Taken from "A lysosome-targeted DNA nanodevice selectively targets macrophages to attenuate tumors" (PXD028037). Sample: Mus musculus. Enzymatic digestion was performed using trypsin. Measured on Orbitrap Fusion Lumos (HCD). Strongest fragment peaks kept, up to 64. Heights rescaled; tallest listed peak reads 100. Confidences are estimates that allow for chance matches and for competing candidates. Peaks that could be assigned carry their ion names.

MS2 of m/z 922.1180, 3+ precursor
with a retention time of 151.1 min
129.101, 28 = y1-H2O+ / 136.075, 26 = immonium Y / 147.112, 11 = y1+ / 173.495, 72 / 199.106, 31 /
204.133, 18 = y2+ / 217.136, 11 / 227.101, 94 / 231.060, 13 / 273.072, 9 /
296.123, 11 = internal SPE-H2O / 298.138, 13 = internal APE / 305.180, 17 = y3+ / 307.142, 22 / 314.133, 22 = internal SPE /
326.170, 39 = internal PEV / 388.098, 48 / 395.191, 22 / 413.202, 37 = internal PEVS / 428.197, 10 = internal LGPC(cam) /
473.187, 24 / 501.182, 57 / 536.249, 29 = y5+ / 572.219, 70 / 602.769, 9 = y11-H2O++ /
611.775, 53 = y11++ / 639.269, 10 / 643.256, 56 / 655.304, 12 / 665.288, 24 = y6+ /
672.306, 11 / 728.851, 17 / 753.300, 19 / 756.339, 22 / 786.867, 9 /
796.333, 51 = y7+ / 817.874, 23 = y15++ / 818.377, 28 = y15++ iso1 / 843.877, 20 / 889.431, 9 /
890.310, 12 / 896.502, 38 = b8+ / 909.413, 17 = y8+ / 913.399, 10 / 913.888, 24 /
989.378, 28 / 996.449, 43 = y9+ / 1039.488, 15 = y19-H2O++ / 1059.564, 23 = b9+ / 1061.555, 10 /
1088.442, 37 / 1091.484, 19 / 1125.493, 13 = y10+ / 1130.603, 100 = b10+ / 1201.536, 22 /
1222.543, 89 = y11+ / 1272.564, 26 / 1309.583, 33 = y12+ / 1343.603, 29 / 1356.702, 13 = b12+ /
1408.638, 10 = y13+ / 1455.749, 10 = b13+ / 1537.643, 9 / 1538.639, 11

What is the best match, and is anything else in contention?
1. KLGPC(cam)LQVYAPEVSPESIMEC(cam)ATGK	0.99

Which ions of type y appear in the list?
y1, y2, y3, y5, y6, y7, y8, y9, y10, y11, y12, y13 and y15.

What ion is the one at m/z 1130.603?
m/z 1130.603 is identified as b10+, representing the first 10 residues (KLGPCLQVYA), charge 1+.

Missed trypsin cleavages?
The number of missed sites is 1: after K1.